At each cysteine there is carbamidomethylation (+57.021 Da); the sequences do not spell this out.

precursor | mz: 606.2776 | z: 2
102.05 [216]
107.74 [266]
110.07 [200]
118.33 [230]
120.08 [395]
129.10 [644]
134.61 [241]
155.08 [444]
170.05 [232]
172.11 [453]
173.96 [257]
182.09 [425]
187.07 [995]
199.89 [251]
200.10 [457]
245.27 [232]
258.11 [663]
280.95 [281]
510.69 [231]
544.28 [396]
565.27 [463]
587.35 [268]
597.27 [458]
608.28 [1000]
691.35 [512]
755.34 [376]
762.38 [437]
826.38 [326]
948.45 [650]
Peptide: QAGEAFGAAM[+15.9949]SR 90%
Formula: C49H78N16O18S; Theoretical neutral mass: 1210.5401 Da; Intensity explained: 47%; Bonds covered: 4 of 11; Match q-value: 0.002; Measured neutral mass: 1210.541 Da; Order not shown by the fragments: Q1-A2, G3-E4, G7-R12
What each peak is:
- Imm-E, 102.05
- Imm-F, 120.08
- a2, 172.11
- b2-H2O, 182.09
- b2, 200.10
- internal-AGE, 258.11
- y6-CH4SO, 544.28
- precursor-H2O++, 597.27
- y6, 608.28
- y7-CH4SO, 691.35
- y7, 755.34
- y8, 826.38

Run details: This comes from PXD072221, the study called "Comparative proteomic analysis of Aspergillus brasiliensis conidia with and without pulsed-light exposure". The origin of the sample is Aspergillus brasiliensis CBS 101740. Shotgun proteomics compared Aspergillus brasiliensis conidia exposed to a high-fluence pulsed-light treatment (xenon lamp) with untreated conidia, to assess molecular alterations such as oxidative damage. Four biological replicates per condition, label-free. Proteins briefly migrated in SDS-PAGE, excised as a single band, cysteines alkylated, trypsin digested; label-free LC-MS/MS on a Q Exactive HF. Conditions of this sample: strain: CBS 101740; material: conidia; treatment: pulsed light; dose: 1.24 J/cm2. Protease for the digest: trypsin. Analysis was carried out on Q Exactive HF.